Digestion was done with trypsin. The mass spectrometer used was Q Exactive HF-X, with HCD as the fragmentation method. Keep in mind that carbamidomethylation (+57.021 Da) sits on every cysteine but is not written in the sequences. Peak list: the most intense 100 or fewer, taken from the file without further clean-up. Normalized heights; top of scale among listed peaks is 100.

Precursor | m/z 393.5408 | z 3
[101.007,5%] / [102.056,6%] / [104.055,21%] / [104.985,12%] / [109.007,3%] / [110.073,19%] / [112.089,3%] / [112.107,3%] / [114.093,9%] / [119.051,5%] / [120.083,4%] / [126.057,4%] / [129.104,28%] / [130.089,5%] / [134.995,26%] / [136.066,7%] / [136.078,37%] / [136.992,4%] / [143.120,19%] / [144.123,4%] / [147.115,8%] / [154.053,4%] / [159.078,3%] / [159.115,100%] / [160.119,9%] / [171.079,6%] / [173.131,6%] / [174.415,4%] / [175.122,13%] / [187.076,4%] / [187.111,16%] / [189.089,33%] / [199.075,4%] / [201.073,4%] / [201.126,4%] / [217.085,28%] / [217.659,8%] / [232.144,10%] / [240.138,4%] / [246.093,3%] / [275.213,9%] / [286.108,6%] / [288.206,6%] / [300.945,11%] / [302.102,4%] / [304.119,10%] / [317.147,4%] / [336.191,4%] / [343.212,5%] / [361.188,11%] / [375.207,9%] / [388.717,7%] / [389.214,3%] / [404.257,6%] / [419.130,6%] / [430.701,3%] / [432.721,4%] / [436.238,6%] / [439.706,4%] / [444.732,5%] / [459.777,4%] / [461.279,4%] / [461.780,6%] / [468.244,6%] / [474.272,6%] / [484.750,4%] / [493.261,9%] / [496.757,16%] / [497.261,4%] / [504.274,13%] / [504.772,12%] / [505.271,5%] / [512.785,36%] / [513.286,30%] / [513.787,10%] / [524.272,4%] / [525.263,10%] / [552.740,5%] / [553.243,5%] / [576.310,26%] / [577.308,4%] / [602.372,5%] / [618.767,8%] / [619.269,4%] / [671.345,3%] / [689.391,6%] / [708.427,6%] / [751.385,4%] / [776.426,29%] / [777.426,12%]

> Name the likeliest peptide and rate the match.
SVSESLGDEKK
Match probability: 99%

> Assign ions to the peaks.
147.115 -> y1, 275.213 -> y2, 404.257 -> y3, 576.310 -> y5, 689.391 -> y6, 776.426 -> y7, 388.717 -> y7^2, 496.757 -> y9^2, 187.111 -> b2, 129.104 -> y1-H2O, 130.089 -> y1-NH3, 336.191 -> y6-H2O^2, 159.115 -> a2, 286.108 -> internal SES-H2O, 302.102 -> internal GDE, 304.119 -> internal SES, 102.056 -> Imm-E, 160.119 -> a2 M+1, 497.261 -> y9^2 M+1, 577.308 -> y5 M+1, 777.426 -> y7 M+1

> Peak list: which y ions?
y1, y2, y3, y5, y6, y7 and y9.